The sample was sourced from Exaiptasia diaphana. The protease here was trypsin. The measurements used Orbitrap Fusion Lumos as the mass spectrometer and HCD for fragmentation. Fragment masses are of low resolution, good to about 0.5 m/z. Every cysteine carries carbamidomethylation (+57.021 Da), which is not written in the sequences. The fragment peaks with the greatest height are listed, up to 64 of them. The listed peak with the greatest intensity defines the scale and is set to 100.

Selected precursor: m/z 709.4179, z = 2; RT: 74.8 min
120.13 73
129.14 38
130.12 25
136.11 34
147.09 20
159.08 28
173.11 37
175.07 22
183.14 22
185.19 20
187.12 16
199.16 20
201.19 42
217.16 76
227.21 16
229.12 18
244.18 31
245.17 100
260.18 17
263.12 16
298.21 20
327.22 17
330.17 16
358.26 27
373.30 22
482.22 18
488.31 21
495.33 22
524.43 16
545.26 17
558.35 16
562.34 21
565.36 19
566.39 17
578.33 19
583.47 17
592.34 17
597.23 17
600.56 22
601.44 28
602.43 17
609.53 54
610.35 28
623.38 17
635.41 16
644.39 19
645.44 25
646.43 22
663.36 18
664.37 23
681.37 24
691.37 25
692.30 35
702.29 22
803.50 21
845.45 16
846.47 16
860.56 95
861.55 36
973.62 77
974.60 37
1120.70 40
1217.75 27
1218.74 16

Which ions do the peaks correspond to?
147.09  y1 +K
260.18  y2 +L
373.30  y3 +L
488.31  y4 +D
601.44  y5 +L
803.50  y7 +TT
860.56  y8 +G
973.62  y9 +I
1120.70  y10 +F
1217.75  y11 +P
609.53  y11 2+
201.19  b2 +SL
298.21  b3 +P
558.35  b5 +FI
129.14  y1-H2O
583.47  y5-H2O
183.14  b2-H2O
173.11  a2
120.13  imm F
861.55  y8 isotope
974.60  y9 isotope
1218.74  y11 isotope

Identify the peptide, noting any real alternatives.
SLPFIGTTLDLLK (secure)

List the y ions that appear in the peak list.
y1, y2, y3, y4, y5, y7, y8, y9, y10 and y11.